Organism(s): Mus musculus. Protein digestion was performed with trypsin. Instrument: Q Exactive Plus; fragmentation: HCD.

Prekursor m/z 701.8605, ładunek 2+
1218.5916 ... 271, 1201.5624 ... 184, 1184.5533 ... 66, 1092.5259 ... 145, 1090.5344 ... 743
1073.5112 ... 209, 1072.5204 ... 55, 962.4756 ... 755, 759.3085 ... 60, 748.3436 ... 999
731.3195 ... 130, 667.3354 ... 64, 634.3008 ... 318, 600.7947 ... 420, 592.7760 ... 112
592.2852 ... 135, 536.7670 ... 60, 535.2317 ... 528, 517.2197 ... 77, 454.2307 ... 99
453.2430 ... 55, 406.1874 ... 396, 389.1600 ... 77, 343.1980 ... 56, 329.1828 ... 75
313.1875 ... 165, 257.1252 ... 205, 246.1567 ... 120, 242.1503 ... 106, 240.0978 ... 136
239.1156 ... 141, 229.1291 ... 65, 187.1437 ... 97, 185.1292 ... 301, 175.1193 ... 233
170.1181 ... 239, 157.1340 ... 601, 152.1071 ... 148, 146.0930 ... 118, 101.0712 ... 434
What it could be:
1. ALQQK[+86.0368]NVEC[+57.0215]AR (highly likely)
Molecular formula: C57H99N19O20S
Monoisotopic mass: 1401.7034 Da
Error: +2.1 ppm
Intensity explained: 82%
Cleavages seen: 9 of 10
Taxon: Mus musculus
Measured neutral mass: 1401.706 Da
Ions assigned: y1 at 175.1193 | y2 at 246.1567 | y3 at 406.1874 | y4 at 535.2317 | y5 at 634.3008 | y6 at 748.3436 | y7 at 962.4756 | y8 at 1090.5344 | y9 at 1218.5916 | b2 at 185.1292 | b3 at 313.1875 | y2-NH3 at 229.1291 | y3-NH3 at 389.1600 | y4-H2O at 517.2197 | y6-NH3 at 731.3195 | y8-H2O at 1072.5204 | y8-NH3 at 1073.5112 | y8-H2O++ at 536.7670 | y9-NH3 at 1201.5624 | y9-H2O++ at 600.7947 | a2 at 157.1340 | int. LQ at 242.1503 | int. QQ at 257.1252 | int. K[+86.0368]N at 329.1828 | int. QK[+86.0368] at 343.1980 | immonium Q at 101.0712